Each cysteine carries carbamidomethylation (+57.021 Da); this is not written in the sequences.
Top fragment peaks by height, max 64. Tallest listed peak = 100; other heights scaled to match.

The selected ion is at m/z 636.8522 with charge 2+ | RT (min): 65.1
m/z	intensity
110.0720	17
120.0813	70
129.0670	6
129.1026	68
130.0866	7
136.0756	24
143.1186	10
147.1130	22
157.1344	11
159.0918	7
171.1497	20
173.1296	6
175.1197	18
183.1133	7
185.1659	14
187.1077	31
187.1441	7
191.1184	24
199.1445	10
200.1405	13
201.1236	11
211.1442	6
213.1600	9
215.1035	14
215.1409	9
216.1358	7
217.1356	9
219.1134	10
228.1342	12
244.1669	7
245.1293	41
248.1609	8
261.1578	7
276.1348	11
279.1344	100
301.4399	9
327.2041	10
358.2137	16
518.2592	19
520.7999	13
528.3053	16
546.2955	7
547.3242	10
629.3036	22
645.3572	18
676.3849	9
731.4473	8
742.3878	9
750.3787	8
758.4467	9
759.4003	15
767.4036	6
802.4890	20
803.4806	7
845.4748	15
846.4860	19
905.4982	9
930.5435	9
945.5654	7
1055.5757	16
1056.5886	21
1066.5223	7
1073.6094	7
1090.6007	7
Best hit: DVQQAALWLTK (prob. 0.90)
PTMs: none
Chemical formula: C58H93N15O17
Precursor error: +1.9 ppm
Matched intensity: 22%
Bond coverage: 7 of 10
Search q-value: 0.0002
Source protein: Regulator of microtubule dynamics protein 1 (rmdn1, A7MBU4)
Protein positions: 258-268
Neutral mass: 1271.690 Da
Order taken from the database: D1-V2, A6-L7, W8-L9
Fragment ions: 129.1026: y1-H2O | 130.0866: y1-NH3 | 147.1130: y1 | 159.0918: immonium W | 187.1077: a2 | 215.1035: b2 | 248.1609: y2 | 520.7999: y9-H2O++ | 547.3242: y4 | 731.4473: y6 | 802.4890: y7 | 930.5435: y8

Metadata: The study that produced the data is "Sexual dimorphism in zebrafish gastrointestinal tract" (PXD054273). The sample was prepared from Danio rerio. Sample conditions: material: gastrointestinal tract. enzyme=trypsin. Fragment spectra were generated by HCD and measured on Q Exactive HF.